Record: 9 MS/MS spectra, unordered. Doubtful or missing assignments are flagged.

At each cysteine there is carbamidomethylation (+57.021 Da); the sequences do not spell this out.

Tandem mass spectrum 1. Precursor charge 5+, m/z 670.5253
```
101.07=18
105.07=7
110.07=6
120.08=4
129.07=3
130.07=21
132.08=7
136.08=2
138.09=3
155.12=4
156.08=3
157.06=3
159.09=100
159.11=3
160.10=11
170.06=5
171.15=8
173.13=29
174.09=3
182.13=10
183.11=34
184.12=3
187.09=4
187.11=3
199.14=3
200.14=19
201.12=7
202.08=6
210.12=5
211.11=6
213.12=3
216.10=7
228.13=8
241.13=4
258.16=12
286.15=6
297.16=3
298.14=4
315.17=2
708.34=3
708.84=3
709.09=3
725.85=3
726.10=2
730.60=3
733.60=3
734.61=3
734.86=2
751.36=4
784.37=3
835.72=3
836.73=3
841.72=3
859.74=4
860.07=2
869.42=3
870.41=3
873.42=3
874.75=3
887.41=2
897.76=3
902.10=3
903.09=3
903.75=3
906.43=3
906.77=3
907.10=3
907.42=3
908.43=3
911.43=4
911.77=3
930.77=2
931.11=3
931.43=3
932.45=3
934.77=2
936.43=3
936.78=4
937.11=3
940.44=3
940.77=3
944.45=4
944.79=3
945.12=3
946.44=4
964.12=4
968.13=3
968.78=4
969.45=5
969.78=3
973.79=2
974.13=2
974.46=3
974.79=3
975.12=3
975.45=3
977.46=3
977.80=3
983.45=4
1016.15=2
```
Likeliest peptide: no peptide assigned

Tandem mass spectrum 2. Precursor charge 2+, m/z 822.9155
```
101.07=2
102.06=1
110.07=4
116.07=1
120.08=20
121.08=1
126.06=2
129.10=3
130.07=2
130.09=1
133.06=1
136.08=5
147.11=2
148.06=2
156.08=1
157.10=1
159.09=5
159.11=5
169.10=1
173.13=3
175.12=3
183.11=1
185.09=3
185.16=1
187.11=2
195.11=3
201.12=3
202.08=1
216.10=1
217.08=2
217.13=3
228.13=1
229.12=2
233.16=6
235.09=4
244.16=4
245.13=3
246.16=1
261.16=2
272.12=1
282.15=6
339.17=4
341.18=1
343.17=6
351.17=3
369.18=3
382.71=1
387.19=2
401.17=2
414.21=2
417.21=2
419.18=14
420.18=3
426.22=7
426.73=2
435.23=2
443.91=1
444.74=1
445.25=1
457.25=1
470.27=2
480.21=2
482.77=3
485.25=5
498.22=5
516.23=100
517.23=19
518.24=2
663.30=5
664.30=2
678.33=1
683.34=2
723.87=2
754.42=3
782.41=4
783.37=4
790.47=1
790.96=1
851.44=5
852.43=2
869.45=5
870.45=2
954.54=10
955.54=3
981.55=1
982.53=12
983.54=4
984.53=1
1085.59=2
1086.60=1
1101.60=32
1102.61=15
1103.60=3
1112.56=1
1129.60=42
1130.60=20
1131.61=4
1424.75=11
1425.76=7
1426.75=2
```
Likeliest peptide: no peptide assigned

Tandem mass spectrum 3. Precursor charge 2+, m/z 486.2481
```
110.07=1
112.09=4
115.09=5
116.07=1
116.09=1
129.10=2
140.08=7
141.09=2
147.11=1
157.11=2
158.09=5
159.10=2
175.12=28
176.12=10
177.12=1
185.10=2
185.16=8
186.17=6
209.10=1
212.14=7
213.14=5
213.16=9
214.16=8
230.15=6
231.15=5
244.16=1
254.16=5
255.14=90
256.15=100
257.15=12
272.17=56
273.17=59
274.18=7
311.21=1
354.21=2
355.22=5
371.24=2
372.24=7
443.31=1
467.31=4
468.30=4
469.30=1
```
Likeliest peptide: no confident match

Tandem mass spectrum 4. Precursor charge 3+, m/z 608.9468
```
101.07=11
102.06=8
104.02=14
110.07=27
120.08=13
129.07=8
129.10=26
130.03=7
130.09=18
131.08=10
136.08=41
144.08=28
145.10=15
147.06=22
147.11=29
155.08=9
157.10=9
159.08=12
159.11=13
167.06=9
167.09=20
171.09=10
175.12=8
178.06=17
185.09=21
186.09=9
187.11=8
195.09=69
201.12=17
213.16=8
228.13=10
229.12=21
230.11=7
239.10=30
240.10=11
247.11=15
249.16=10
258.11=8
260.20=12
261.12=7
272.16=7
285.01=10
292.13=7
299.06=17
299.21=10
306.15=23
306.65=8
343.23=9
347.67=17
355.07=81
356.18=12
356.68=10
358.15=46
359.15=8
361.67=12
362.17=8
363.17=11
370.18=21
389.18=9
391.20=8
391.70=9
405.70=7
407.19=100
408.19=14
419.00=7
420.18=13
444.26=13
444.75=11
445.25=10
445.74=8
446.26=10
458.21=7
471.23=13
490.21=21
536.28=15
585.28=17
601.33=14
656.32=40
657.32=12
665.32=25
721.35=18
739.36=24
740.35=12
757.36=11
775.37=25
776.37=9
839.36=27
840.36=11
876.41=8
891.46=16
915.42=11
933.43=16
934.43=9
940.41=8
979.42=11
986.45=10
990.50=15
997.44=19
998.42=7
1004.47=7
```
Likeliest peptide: unknown

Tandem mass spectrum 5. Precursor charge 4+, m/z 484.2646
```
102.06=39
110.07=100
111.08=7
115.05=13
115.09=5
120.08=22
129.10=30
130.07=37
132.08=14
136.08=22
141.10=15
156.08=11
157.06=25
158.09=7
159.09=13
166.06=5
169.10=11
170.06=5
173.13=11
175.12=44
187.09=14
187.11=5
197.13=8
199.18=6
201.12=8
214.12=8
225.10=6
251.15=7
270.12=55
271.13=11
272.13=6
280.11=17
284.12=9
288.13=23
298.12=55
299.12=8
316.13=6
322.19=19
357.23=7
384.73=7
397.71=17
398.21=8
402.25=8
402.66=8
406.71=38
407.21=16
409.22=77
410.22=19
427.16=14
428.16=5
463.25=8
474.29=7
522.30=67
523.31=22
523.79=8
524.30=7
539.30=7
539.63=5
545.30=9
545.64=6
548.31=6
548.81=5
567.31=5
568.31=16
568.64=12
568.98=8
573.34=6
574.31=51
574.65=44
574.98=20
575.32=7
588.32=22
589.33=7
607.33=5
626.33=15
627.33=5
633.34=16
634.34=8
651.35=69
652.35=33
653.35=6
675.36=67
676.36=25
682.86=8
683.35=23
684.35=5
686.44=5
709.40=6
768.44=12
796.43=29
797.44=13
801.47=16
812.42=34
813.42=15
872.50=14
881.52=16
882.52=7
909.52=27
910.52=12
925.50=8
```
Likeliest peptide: WRIKGGVLLIGY(ph)SSFR picked at isotope +2 - 75%; alternatively WRIKGGVLLIGYS(ph)SFR picked at isotope +2 - 20%
The site of the modification is ambiguous.
Fragment assignments (first sequence): F immonium at 120.08 | y1-H2O+ at 157.06 | W immonium at 159.09 | y1+ at 175.12 | y2+ at 322.19 | y3+ at 409.22 | y3+ isotope at 410.22 | y9++ at 568.31 | y6+ at 796.43 | y7+ at 909.52

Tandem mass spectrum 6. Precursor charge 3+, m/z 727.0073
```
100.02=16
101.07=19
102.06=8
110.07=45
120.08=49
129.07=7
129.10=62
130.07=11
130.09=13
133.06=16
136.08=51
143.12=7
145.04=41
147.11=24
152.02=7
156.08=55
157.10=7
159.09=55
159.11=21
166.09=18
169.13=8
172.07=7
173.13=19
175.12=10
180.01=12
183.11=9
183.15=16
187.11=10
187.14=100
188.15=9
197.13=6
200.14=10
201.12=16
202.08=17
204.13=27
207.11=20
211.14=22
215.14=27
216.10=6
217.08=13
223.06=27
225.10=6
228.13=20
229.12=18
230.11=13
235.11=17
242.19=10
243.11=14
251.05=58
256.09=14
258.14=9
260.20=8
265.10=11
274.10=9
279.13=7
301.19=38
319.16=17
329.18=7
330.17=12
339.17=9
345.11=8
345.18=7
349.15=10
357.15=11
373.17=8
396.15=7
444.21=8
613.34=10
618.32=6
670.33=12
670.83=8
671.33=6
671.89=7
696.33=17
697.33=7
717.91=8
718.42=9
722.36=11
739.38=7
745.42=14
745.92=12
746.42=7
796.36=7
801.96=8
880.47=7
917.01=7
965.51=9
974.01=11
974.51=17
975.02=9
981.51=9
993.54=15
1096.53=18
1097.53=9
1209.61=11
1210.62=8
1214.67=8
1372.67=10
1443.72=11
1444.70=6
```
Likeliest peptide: no reliable match

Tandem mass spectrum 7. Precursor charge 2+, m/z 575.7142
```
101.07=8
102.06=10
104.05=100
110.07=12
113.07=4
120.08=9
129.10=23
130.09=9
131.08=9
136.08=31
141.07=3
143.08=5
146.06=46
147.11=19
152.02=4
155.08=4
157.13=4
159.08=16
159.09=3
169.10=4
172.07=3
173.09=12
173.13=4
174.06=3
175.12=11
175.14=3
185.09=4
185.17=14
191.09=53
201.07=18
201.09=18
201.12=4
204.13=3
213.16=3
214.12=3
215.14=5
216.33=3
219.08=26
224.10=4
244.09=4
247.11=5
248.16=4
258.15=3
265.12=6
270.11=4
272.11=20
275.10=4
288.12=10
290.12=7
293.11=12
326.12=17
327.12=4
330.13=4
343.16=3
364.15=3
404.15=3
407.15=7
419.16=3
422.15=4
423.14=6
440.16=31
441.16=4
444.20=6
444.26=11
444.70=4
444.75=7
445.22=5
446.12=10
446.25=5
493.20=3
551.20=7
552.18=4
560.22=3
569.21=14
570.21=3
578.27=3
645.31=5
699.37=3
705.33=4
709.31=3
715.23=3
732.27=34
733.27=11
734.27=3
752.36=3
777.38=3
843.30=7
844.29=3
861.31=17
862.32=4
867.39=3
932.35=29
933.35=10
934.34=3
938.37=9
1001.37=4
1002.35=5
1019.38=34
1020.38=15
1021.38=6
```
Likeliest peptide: no peptide assigned

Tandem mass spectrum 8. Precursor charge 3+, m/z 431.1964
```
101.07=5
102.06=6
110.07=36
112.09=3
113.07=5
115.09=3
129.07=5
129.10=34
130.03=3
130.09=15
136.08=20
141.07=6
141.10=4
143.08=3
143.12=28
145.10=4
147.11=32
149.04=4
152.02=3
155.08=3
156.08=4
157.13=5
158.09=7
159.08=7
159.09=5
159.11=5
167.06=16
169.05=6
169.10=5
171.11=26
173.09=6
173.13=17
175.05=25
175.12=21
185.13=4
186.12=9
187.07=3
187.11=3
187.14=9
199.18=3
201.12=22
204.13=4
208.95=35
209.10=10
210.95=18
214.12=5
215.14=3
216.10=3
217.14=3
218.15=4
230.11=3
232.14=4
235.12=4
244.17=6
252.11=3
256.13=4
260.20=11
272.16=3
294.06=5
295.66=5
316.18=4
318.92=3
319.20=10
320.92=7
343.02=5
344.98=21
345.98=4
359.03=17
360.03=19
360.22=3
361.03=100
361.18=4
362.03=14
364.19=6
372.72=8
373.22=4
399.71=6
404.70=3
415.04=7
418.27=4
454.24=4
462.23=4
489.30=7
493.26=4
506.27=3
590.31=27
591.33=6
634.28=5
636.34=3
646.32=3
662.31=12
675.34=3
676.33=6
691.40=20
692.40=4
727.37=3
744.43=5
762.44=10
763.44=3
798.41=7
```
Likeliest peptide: not identified

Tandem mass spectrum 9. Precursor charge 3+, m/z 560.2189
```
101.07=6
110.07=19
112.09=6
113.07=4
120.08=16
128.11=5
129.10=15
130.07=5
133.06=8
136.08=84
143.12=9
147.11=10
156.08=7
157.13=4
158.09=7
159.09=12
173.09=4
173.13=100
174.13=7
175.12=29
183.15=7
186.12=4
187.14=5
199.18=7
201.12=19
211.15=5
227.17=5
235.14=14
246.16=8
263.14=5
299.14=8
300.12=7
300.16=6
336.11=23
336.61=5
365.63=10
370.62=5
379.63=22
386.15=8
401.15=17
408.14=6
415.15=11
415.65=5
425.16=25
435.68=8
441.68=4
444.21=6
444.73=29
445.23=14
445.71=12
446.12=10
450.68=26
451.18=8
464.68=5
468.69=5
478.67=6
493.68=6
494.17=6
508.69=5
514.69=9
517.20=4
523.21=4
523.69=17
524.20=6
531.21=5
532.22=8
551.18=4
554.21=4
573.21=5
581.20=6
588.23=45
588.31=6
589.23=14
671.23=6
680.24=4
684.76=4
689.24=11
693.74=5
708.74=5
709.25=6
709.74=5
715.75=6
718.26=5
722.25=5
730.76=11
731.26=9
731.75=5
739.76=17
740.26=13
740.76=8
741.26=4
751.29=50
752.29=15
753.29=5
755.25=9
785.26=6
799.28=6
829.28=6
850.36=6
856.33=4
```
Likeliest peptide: QM(ox)EEQQQAY(ph)EAAR picked at isotope +1 - 35%; alternatively QM(ox)EEQ(deam)QQAY(ph)EAAR - 30%; alternatively QM(ox)EEQQ(deam)QAY(ph)EAAR - 15%; alternatively QM(ox)EEQQQ(deam)AY(ph)EAAR - 5%
Deamidation and a 13C precursor both add about 1 Da.
Fragment assignments (first sequence): a1+ at 101.07 | y3++ at 159.09 | y1+ at 175.12 | y2+ at 246.16 | y7++ at 444.73 | b7-H2O++ at 450.68 | y5+ at 689.24

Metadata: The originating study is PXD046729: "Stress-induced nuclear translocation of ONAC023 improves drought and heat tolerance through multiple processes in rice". In terms of species, the sample is from Oryza sativa. The study asks how the rice NAC transcription factor ONAC023 is moved into the nucleus under drought and heat stress. Anti-FLAG immunoprecipitation followed by mass spectrometry was done on seedlings of a line overexpressing FLAG-tagged ONAC023 and on wild-type seedlings, after drought or heat stress, in two repeats, to find interacting proteins. Measurements were performed with LTQ Orbitrap Velos as the instrument. Fragment tolerance: 0.5 m/z.